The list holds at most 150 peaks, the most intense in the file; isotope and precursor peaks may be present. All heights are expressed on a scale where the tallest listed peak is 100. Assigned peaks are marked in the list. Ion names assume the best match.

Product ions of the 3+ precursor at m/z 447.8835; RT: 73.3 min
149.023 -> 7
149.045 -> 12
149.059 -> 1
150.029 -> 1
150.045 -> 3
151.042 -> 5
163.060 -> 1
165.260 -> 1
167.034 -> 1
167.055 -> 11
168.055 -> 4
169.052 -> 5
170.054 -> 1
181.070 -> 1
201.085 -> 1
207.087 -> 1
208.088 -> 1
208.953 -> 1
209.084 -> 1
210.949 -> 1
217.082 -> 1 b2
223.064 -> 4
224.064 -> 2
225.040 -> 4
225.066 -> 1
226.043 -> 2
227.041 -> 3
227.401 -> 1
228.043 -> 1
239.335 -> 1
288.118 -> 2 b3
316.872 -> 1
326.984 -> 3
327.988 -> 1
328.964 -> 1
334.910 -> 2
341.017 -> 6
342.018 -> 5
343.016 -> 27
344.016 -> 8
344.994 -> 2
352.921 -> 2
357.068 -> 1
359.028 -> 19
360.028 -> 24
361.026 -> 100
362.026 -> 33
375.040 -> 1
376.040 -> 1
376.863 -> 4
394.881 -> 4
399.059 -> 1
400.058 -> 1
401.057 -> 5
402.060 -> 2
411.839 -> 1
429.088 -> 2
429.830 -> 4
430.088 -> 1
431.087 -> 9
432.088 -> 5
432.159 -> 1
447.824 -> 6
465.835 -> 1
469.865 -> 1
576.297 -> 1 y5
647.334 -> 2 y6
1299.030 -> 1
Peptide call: SEAMYLAENSVK
Chance of being right: 0.60
Also possible: none of these - 0.40

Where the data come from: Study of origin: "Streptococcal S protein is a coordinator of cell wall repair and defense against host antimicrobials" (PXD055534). Source organism: Streptococcus pneumoniae D39. Sample conditions: strain: D39; material: cell lysate; medium: C+Y medium; time: exponential phase (OD600 0.2); extract: GFP-Trap pull-down. The digesting enzyme was trypsin. Measured on Orbitrap Exploris 480.